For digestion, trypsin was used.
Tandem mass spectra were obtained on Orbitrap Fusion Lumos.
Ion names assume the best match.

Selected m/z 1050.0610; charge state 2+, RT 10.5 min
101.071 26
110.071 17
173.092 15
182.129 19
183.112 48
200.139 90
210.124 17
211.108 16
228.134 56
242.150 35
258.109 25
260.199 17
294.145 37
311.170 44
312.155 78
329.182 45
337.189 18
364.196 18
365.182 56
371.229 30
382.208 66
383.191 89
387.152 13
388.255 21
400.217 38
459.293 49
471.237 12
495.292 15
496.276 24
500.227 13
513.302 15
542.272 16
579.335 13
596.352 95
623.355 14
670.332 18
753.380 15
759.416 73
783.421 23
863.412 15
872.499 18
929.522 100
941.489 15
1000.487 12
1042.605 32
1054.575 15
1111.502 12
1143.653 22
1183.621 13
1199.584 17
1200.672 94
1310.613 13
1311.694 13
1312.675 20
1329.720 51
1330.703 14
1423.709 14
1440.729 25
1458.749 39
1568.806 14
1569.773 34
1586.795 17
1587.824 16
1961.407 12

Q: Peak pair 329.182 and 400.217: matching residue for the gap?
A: Gap: 71.035 | Match: alanine (A) | Residue mass: 71.037

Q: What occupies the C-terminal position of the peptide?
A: Lysine (K)

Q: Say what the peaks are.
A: {"a1": 101.071, "imm. H": 110.071, "internal TA": 173.092, "a2": 200.139, "b2-H2O": 210.124, "b2-NH3": 211.108, "b2": 228.134, "internal LQ": 242.150, "internal QE": 258.109, "y2": 260.199, "b3-H2O": 311.170, "b3-NH3": 312.155, "b3": 329.182, "y3-NH3": 371.229, "b4-H2O": 382.208, "b4-NH3": 383.191, "internal QEE": 387.152, "y3": 388.255, "b4": 400.217, "y4": 459.293, "internal GLYH": 471.237, "b5-H2O": 495.292, "b5-NH3": 496.276, "internal YHAQ": 500.227, "b5": 513.302, "y5": 596.352, "b6-H2O": 623.355, "b7-NH3": 753.380, "y6": 759.416, "y7": 872.499, "y8": 929.522, "y9": 1042.605, "y10": 1143.653, "y11": 1200.672, "y12-H2O": 1311.694, "y12-NH3": 1312.675, "y12": 1329.720, "y13": 1458.749, "y14-H2O": 1568.806, "y14-NH3": 1569.773}

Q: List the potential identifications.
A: QVTALQEEGTLGLYHAQLK (secure, 99%)

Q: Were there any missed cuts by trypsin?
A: Count: 0.

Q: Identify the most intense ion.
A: The peak at m/z 929.522 comes from y8, that is, the last 8 residues (GLYHAQLK), charge 1+.